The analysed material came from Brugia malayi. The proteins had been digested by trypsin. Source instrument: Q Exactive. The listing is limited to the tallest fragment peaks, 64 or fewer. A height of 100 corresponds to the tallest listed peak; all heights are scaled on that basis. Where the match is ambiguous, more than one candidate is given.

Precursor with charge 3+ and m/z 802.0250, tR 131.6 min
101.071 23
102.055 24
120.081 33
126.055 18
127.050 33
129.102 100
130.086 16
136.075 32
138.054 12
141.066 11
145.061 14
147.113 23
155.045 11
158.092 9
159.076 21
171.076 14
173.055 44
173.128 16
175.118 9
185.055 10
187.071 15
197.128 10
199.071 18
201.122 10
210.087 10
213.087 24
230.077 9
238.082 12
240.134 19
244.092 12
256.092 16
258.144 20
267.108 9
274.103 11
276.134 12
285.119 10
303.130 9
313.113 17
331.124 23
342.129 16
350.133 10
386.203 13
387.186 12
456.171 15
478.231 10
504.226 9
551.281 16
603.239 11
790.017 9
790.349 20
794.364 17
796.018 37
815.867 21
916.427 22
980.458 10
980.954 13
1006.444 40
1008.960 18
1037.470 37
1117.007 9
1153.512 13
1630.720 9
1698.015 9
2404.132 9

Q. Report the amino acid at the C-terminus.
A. Lysine, symbol K.

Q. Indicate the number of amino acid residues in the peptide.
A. The peptide has 22 residues.

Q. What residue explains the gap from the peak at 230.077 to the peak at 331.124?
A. With a residue mass of 101.048, threonine (T) matches the gap of 101.047.

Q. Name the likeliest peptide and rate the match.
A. GN(+0.98)GTGGESIYGEKFPDENFQEK
Assignment confidence: 0.95

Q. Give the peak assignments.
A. {"y1": 147.113, "y4": 551.281, "y6": 794.364, "y8": 1006.444, "y9": 1153.512, "y13": 1630.720, "y13++": 815.867, "y16++": 980.458, "y17++": 1008.960, "y18++": 1037.470, "b2": 173.055, "b3": 230.077, "b4": 331.124, "y1-H2O": 129.102, "y1-NH3": 130.086, "y2-H2O": 258.144, "y3-H2O": 386.203, "y3-NH3": 387.186, "b2-H2O": 155.045, "b4-H2O": 313.113, "a2": 145.061, "a4": 303.130, "prec-H2O+++": 796.018, "int GT-H2O": 141.066, "int GT": 159.076, "int SI-CO": 173.128, "int GE": 187.071, "int SI": 201.122, "int PD": 213.087, "int EN": 244.092, "int N(+0.98)GT-H2O": 256.092, "int N(+0.98)GT": 274.103, "int FQ": 276.134, "int PDE": 342.129, "int YGE": 350.133, "int PDEN": 456.171, "int YGEK": 478.231, "int PDENF": 603.239, "imm. Q": 101.071, "imm. E": 102.055, "imm. F": 120.081, "imm. Y": 136.075, "y16++ isotope": 980.954}

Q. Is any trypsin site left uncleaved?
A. Yes; the enzyme missed 1, after K13.

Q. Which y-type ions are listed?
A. y1, y4, y6, y8, y9, y13, y16, y17 and y18.

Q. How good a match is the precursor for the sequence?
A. Calc. m/z 802.0240, error +1.2 ppm.

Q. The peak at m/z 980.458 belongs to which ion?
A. Peak m/z 980.458 -> y16++: the last 16 residues (ESIYGEKFPDENFQEK), charge 2+.